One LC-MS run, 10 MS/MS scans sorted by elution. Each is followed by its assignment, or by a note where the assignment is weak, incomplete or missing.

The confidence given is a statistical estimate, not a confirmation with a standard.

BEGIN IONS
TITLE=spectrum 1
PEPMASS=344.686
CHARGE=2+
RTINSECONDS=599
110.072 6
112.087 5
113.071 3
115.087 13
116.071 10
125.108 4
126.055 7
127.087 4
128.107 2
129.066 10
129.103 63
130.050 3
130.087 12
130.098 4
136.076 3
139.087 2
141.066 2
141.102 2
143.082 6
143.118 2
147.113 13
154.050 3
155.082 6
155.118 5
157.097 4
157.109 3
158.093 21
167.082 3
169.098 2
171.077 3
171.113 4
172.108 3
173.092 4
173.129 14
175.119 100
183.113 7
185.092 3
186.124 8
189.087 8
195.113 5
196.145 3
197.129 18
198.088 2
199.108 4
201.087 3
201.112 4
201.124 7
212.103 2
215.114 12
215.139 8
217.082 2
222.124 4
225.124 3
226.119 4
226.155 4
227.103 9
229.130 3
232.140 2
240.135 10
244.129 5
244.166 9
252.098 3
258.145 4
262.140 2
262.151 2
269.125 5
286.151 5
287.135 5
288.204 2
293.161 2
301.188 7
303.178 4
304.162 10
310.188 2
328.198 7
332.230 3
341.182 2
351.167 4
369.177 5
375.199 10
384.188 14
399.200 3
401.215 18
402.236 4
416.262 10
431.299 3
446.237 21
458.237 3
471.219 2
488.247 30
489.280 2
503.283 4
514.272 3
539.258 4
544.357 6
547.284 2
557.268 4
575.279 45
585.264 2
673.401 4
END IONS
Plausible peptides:
1) ANTPSAK	90%
Modifications: none
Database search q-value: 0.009
Source protein: Frizzled-6 (Fzd6, Q61089)
Ion assignments: 129.103 y1-H2O | 130.087 y1-NH3 | 147.113 y1 | 158.093 a2 | 201.124 y2-NH3 | 269.125 b3-H2O | 287.135 b3 | 384.188 b4 | 402.236 y4 | 471.219 b5 | 503.283 y5

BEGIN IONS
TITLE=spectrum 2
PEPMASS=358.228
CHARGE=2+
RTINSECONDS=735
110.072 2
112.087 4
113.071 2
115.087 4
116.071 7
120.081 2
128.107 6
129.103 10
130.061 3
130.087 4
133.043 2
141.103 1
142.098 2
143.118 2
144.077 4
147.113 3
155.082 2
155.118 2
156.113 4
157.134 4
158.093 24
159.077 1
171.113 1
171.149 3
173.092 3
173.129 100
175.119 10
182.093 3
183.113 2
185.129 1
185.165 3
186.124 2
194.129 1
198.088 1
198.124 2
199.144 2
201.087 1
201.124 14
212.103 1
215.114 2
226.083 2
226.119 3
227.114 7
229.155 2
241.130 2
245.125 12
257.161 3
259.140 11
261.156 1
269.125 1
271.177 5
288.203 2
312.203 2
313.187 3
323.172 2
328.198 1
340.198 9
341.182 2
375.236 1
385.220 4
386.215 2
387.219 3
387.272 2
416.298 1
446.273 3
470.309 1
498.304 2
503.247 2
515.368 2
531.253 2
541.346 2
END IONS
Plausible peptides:
1) KAAVQAK	40%
Ion assignments: 129.103 y1-H2O | 130.087 y1-NH3 | 147.113 y1 | 183.113 b2-NH3 | 201.124 y2-NH3 | 271.177 b3 | 328.198 y3-H2O | 470.309 a5 | 498.304 b5

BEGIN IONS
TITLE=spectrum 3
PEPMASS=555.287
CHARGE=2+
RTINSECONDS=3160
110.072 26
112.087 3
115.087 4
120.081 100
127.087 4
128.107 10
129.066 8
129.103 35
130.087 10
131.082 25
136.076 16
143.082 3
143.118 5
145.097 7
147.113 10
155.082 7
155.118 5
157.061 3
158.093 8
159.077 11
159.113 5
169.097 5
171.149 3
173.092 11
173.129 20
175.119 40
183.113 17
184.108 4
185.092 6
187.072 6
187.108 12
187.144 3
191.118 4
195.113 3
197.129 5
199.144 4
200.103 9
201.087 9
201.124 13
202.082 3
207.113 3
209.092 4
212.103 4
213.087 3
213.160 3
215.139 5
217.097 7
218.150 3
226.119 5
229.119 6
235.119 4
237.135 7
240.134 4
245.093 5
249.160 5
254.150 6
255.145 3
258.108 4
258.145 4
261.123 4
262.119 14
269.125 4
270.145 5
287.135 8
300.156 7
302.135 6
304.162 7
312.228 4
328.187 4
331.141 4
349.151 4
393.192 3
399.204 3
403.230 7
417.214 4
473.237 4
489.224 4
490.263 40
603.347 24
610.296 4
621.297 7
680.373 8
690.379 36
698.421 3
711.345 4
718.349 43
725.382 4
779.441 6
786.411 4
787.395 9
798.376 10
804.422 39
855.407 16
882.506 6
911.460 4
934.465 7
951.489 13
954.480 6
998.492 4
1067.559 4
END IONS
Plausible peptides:
1) SAFNSISVER	99%
Modifications: none
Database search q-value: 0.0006
Ion assignments: 112.087 imm. R-NH3 | 120.081 imm. F | 131.082 a2 | 158.093 y1-NH3 | 159.077 b2 | 175.119 y1 | 287.135 y2-NH3 | 304.162 y2 | 331.141 int FNS-H2O | 349.151 int FNS | 403.230 y3 | 473.237 y4-NH3 | 490.263 y4 | 603.347 y5 | 690.379 y6 | 786.411 y7-H2O | 787.395 y7-NH3 | 804.422 y7 | 934.465 y8-NH3 | 951.489 y8

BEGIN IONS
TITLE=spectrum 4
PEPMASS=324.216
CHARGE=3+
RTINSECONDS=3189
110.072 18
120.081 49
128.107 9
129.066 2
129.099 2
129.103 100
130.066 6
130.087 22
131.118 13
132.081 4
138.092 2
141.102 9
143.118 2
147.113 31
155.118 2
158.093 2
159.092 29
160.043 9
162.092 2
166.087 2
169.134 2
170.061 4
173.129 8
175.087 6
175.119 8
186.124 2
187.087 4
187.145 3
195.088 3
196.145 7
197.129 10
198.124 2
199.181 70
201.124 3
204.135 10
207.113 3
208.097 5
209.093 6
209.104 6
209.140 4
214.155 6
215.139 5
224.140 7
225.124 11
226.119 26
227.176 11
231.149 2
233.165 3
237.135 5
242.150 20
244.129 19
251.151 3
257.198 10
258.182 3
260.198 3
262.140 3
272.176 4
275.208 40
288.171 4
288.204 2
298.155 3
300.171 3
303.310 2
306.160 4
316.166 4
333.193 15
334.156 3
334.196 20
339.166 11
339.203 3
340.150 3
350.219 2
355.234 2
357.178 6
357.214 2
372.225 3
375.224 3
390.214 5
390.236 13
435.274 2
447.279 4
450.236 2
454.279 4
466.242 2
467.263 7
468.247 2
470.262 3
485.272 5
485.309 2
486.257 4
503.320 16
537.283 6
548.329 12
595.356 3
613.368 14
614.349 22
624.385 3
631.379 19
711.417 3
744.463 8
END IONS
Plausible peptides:
1) LIIQLDKK	99%
Modifications: none
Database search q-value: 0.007
Source protein: Sodium-dependent phosphate transport protein 2B (Slc34a2, Q9DBP0)
Ion assignments: 129.103 y1-H2O | 130.087 y1-NH3 | 147.113 y1 | 199.181 a2 | 227.176 b2 | 257.198 y2-H2O | 258.182 y2-NH3 | 275.208 y2 | 355.234 int IIQ | 357.178 int QLD | 357.214 int LDK | 372.225 y3-H2O | 390.236 y3 | 470.262 int IQLD | 485.272 int QLDK | 485.309 y4-H2O | 503.320 y4 | 613.368 y5-H2O | 614.349 y5-NH3 | 631.379 y5 | 744.463 y6

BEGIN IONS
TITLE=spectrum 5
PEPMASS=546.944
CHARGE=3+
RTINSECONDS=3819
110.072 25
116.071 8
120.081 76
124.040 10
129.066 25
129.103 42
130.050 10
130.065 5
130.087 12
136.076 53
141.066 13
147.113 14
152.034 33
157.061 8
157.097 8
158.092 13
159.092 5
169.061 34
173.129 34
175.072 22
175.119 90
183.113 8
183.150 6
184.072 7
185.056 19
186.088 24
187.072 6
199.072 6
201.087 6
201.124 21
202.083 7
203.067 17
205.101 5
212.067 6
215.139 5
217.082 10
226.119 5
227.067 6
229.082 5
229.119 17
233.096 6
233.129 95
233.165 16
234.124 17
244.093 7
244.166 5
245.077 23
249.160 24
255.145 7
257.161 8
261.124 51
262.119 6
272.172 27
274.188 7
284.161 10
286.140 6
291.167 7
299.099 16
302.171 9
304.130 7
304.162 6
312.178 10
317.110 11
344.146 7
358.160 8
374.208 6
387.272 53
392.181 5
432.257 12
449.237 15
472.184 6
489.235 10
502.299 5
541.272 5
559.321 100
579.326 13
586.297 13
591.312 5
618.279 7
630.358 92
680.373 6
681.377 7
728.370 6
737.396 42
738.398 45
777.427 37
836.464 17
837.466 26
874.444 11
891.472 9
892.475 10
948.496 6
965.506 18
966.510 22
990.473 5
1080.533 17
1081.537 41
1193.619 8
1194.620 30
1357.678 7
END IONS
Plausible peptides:
1) GQPYIDEVGTFKER	99%
Modifications: none
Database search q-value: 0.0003
Source protein: Myelin protein P0 (Mpz, A0A5F8MPM4)
Ion assignments: 120.081 imm. F | 136.076 imm. Y | 158.092 a2 | 169.061 b2-NH3 | 175.119 y1 | 186.088 b2 | 255.145 a3 | 286.140 int EVG | 304.162 y2 | 344.146 int DEV | 358.160 int IDE | 374.208 int PYI | 392.181 int YID | 432.257 y3 | 489.235 int PYID | 541.272 p-NH3³⁺ | 579.326 y4 | 618.279 int PYIDE | 680.373 y5 | 737.396 y6 | 836.464 y7 | 965.506 y8 | 1080.533 y9 | 1193.619 y10
Likely also present: DSNFAGDLVR, charge 2, m/z 547.27; its peaks: 203.067 b2 | 274.188 y2 | 317.110 b3 | 387.272 y3 | 502.299 y4 | 559.321 y5 | 630.358 y6 | 777.427 y7 | 891.472 y8

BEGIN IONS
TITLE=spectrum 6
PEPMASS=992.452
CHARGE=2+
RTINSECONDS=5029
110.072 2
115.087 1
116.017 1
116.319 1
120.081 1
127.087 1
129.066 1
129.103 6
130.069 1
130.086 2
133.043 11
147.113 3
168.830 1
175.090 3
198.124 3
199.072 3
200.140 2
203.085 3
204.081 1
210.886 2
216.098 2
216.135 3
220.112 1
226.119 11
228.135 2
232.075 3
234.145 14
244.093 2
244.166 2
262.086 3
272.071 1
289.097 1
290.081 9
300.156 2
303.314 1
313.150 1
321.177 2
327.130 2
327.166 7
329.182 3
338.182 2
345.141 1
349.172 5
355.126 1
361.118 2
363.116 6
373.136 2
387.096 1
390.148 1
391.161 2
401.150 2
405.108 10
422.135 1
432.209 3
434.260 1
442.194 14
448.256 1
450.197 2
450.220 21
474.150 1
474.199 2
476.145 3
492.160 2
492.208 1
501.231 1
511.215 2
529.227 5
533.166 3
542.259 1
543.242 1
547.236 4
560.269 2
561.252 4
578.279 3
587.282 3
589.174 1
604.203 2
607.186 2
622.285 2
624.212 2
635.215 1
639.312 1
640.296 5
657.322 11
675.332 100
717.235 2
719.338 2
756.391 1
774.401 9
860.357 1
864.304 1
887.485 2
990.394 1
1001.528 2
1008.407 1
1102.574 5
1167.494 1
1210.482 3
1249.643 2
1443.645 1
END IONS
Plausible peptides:
1) MAC[Carbamidomethyl]EDQFTNLVPQTDSK	90%
Modifications: carbamidomethylation on C3
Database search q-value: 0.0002
Source protein: Aldehyde oxidase 3 (Aox3, G3X982)
Ion assignments: 120.081 imm. F | 129.103 y1-H2O | 130.086 y1-NH3 | 133.043 imm. C(cam) | 147.113 y1 | 175.090 a2 | 198.124 int PQ-CO | 200.140 int NL-CO | 203.085 b2 | 204.081 int AC[Carbamidomethyl]-CO | 216.098 int TN | 216.135 y2-H2O | 226.119 int PQ | 228.135 int NL | 232.075 int AC[Carbamidomethyl] | 234.145 y2 | 244.093 int DQ | 262.086 int C[Carbamidomethyl]E-CO | 272.071 int C[Carbamidomethyl]E-H2O | 290.081 int C[Carbamidomethyl]E | 327.130 int QTD-H2O | 327.166 int PQT | 329.182 int TNL | 345.141 int QTD | 349.172 y3 | 355.126 int EDQ-H2O | 361.118 int AC[Carbamidomethyl]E | 363.116 b3 | 373.136 int EDQ | 387.096 int C[Carbamidomethyl]ED-H2O | 391.161 int DQF | 405.108 int C[Carbamidomethyl]ED | 432.209 y4-H2O | 442.194 int PQTD | 450.220 y4 | 474.150 b4-H2O | 476.145 int AC[Carbamidomethyl]ED | 492.160 b4 | 492.208 int DQFT | 529.227 int PQTDS | 533.166 int C[Carbamidomethyl]EDQ | 560.269 y5-H2O | 561.252 y5-NH3 | 578.279 y5 | 589.174 b5-H2O | 607.186 b5 | 657.322 y6-H2O | 675.332 y6 | 717.235 b6-H2O | 756.391 y7-H2O | 774.401 y7 | 864.304 b7-H2O | 887.485 y8 | 1001.528 y9 | 1102.574 y10 | 1210.482 b10 | 1249.643 y11

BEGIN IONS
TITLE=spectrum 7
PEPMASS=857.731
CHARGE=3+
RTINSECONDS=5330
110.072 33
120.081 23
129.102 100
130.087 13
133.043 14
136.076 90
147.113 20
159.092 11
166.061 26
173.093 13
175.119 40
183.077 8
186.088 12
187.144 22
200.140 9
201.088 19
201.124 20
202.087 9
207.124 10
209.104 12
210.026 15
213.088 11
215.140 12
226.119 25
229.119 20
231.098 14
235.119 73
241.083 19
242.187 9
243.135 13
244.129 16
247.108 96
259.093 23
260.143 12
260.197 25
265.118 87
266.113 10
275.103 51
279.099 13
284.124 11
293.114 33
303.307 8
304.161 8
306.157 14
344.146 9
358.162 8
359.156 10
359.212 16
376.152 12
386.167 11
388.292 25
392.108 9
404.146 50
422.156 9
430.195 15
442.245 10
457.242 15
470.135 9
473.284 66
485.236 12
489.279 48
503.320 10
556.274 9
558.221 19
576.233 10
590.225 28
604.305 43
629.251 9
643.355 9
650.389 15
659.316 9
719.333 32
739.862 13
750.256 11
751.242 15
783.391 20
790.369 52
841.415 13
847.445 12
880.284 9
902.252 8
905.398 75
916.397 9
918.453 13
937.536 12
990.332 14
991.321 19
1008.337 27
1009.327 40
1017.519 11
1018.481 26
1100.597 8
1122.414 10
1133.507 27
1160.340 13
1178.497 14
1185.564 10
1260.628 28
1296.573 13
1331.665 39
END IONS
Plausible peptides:
1) MKVWTSGQVEEYDLDADDINSR	99%
Modifications: none
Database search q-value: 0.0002
Source protein: Aquaporin-1 (Aqp1, Q02013)
Ion assignments: 136.076 imm. Y | 159.092 imm. W | 175.119 y1 | 260.143 b2 | 344.146 int DLD | 358.162 int VEE | 359.212 b3 | 404.146 int EEY-H2O | 422.156 int EEY | 430.195 int DINS | 489.279 y4 | 604.305 y5 | 719.333 y6 | 790.369 y7 | 905.398 y8 | 918.453 b8 | 1017.519 b9 | 1018.481 y9 | 1133.507 y10 | 1296.573 y11

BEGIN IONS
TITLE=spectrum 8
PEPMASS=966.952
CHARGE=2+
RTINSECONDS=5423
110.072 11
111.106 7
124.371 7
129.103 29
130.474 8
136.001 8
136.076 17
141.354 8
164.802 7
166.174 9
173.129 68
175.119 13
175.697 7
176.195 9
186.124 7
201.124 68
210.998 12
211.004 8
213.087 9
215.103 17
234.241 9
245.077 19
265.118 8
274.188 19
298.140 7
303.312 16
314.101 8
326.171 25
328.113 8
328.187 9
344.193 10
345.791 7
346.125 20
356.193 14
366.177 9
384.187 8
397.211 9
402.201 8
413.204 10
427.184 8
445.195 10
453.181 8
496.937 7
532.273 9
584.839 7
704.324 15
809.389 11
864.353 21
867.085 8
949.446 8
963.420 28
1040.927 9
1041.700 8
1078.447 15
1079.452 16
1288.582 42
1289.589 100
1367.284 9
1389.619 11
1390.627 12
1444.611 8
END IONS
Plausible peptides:
1) SLVDETPLDVC[Carbamidomethyl]GDEEVR	99%
Modifications: carbamidomethylation on C11
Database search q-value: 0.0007
Source protein: Protein phosphatase 1 regulatory subunit 16A (Ppp1r16a, Q923M0)
Ion assignments: 173.129 a2 | 175.119 y1 | 201.124 b2 | 274.188 y2 | 326.171 int PLD | 328.113 int DET-H2O | 328.187 int LVD | 346.125 int DET | 397.211 b4-H2O | 445.195 int VDET | 532.273 y4 | 704.324 y6 | 864.353 y7 | 963.420 y8 | 1078.447 y9 | 1079.452 y9 13C | 1288.582 y11

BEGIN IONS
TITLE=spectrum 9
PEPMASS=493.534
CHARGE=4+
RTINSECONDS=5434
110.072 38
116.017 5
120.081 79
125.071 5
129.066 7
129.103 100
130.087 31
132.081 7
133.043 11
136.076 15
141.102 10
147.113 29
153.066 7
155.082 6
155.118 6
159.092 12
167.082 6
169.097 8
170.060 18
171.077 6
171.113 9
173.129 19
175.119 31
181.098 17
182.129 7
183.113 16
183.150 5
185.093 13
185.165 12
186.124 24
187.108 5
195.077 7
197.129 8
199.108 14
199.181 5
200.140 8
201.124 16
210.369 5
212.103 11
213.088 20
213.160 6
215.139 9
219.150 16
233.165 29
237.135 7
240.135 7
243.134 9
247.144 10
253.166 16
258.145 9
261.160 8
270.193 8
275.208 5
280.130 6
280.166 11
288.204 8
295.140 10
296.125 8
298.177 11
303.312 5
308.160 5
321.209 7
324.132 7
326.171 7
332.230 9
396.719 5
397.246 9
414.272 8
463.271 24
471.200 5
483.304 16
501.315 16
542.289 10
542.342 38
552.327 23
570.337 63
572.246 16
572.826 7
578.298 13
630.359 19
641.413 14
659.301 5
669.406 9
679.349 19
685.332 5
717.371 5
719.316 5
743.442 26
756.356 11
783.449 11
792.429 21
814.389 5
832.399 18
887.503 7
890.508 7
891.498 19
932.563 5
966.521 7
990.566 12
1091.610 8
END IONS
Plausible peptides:
1) IRVNSVNPTVVLTDMGKK	99%
Modifications: none
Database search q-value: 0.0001
Source protein: Carbonyl reductase [NADPH] 2 (Cbr2, P08074)
Ion assignments: 129.103 y1-H2O | 130.087 y1-NH3 | 147.113 y1 | 253.166 b2-NH3 | 270.193 b2 | 275.208 y2 | 280.166 int PTV-H2O | 298.177 int PTV | 332.230 y3 | 396.719 y7²⁺ | 397.246 int PTVV | 463.271 y4 | 483.304 b4 | 542.342 a5 | 552.327 b5-H2O | 570.337 b5 | 578.298 y5 | 641.413 a6 | 669.406 b6 | 679.349 y6 | 783.449 b7 | 792.429 y7 | 891.498 y8 | 990.566 y9 | 1091.610 y10

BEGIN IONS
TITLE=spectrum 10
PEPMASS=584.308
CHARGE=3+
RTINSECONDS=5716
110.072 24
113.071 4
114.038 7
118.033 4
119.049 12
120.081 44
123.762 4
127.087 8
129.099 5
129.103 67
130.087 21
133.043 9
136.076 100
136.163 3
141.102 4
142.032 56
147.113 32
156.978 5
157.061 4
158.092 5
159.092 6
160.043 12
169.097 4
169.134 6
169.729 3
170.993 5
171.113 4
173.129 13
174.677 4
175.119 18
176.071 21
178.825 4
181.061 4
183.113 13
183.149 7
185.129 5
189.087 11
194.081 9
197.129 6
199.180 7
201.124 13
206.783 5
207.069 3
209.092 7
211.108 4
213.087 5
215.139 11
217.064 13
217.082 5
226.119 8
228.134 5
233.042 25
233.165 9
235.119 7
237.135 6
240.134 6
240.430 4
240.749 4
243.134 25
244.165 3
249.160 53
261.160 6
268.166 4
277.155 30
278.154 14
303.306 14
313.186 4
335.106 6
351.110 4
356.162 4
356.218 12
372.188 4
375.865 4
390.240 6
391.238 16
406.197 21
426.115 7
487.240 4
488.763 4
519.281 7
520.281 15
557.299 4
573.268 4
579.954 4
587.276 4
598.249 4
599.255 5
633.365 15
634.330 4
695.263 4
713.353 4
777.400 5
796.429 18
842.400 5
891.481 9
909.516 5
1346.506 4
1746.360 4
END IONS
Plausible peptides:
1) LNKENNELYLELMK	99%
Modifications: none
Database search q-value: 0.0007
Source protein: Centrosomal protein of 135 kDa (Cep135, Q6P5D4)
Ion assignments: 129.103 y1-H2O | 130.087 y1-NH3 | 136.076 imm. Y | 147.113 y1 | 211.108 b2-NH3 | 228.134 b2 | 278.154 y2 | 356.218 int LEL | 372.188 int NKE | 390.240 int LYL | 391.238 y3 | 406.197 int ELY | 519.281 int ELYL | 520.281 y4 | 633.365 y5 | 713.353 b6 | 796.429 y6 | 842.400 b7 | 909.516 y7

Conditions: Sample organism: Mus musculus. Conditions of this sample: strain: C57BL/6J; material: isolated lung alveolar type 2 cells; genotype: Sftpc I73T knock-in with Emc3 deletion in AT2 cells (I73T/CreERT;Emc3 flox/flox). Protease used: trypsin. The fragmentation method was HCD, and the measurements were made on Q Exactive HF.